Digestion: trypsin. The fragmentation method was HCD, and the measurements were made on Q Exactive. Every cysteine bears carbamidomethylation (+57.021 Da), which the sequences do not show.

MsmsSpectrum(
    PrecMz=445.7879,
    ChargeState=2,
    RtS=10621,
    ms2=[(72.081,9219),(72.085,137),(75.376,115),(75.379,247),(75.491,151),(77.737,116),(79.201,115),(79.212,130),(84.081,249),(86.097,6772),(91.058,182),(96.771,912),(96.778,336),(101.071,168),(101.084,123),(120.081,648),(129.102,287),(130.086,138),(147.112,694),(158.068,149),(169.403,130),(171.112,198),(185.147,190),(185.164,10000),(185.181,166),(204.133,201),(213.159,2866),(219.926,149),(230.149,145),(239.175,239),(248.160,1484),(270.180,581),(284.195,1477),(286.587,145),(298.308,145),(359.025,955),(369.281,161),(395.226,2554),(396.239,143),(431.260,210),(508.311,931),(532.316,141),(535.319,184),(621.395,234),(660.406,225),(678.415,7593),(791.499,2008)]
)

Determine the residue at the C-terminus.
Lysine [K].

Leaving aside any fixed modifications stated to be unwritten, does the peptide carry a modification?
No, none to report.

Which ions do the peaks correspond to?
147.112	y1 +K
248.160	y2 +T
395.226	y3 +F
508.311	y4 +I
621.395	y5 +L
678.415	y6 +G
791.499	y7 +L
213.159	b2 +VL
270.180	b3 +G
129.102	y1-18
130.086	y1-17
230.149	y2-18
660.406	y6-18
185.164	a2
171.112	internal-LG
284.195	internal-LGL
431.260	internal-GLIF
72.081	imm. V
84.081	imm. K-17
86.097	imm. L/I
120.081	imm. F

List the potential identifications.
VLGLIFTK, 99%

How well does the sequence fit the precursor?
The m/z should be 445.7891 in theory, so the error is -2.7 ppm.

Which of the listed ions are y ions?
y1, y2, y3, y4, y5, y6 and y7.